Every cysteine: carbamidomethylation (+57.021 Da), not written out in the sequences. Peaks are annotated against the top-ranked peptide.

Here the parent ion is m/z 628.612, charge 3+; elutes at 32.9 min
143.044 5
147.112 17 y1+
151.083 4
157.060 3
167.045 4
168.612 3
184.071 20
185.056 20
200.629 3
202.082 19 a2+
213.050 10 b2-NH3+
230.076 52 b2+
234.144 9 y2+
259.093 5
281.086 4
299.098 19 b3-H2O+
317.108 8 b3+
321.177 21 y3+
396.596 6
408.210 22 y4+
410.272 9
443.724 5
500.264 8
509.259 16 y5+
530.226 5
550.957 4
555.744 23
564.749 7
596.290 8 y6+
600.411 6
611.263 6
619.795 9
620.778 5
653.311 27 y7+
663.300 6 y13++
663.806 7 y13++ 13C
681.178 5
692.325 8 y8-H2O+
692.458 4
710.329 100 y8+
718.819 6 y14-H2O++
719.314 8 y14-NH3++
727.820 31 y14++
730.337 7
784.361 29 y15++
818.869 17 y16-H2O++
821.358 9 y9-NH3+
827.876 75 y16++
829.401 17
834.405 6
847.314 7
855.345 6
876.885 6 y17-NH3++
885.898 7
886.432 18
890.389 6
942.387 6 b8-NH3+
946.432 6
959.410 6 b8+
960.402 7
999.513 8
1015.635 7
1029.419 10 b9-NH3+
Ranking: {"NDSIERDESQGGSTSSSK": "99%"}
Modified residues: none; Chemical formula: C71H118N24O36; Backbone bonds with an ion: 13 of 17; Source protein: Outer membrane protein beta-barrel domain-containing protein (Bd3226, Q6MID6); Protein's organism: Bdellovibrio bacteriovorus; Precursor neutral mass: 1882.814 Da; Order not fixed by the main ion series: N1-D2, R6-E8, S9-Q10

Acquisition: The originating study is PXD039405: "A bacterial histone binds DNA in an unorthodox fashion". Sample details: organism: Bdellovibrio bacteriovorus; material: cells; extract: whole cell extract; method: Q Exactive, HCD, 120 min gradient. The protease here was trypsin. The data were collected using HCD fragmentation.